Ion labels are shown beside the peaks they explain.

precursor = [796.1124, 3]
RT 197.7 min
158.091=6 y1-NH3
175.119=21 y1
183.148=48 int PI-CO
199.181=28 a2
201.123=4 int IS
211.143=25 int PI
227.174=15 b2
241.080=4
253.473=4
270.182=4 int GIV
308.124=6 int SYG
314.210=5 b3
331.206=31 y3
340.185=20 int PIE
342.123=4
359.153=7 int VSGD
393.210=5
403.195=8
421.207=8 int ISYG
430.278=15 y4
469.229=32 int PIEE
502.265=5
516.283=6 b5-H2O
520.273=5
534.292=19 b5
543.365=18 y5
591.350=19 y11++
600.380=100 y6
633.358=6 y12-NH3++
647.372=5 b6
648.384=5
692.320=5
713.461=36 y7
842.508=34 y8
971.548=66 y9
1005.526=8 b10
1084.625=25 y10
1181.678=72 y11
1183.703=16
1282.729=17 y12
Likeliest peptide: LISYGIVSGDVTPIEEIGLVGVR (99%)
Modified residues: none
Formula: C108H180N26O34
Calculated monoisotopic mass: 2385.3155 Da
Matched intensity: 92%
Cleavages seen: 16 of 22
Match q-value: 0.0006
Measured neutral mass: 2385.315 Da

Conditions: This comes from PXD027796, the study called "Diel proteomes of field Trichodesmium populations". The sample: organism: Trichodesmium; material: colonies of mixed morphology; setting: open ocean surface, subtropical Atlantic; extract: SDS protein extract, tryptic digest. The digesting enzyme was trypsin. These spectra were measured on Q Exactive HF.